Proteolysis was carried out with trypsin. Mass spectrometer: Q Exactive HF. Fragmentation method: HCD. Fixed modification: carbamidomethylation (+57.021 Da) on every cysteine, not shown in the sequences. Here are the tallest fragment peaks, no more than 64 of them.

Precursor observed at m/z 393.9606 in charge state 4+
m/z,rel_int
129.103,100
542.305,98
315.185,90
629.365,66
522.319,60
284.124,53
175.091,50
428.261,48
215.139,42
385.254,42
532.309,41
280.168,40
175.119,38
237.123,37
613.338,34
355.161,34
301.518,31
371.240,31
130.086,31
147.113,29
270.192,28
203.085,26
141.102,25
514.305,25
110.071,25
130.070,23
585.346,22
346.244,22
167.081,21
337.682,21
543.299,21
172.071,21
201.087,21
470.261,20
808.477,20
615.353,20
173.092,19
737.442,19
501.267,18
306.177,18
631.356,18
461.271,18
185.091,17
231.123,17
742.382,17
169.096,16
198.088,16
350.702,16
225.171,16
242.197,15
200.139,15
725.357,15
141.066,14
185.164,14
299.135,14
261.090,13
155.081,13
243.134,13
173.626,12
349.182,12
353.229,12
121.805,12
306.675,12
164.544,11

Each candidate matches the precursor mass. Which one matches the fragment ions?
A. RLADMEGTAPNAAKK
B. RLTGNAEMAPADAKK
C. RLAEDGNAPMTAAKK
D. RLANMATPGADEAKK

B

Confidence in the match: confident
Matched peaks: y1+ = 147.11 | y3+ = 346.24 | y3++ = 173.63 | y4+ = 461.27 | y5+ = 532.31 | y6+ = 629.37 | y6++ = 315.19 | y7++ = 350.70 | b2+ = 270.19 | b3+ = 371.24 | b4+ = 428.26 | b5+ = 542.31 | b6+ = 613.34 | b7+ = 742.38 | y1-H2O+ = 129.10 | y1-NH3+ = 130.09 | y6-H2O++ = 306.18 | y6-NH3++ = 306.68 | b3-H2O+ = 353.23 | b7-NH3+ = 725.36 | a2+ = 242.20 | a5+ = 514.31 | a6+ = 585.35 | internal PAD = 284.12 | internal APAD = 355.16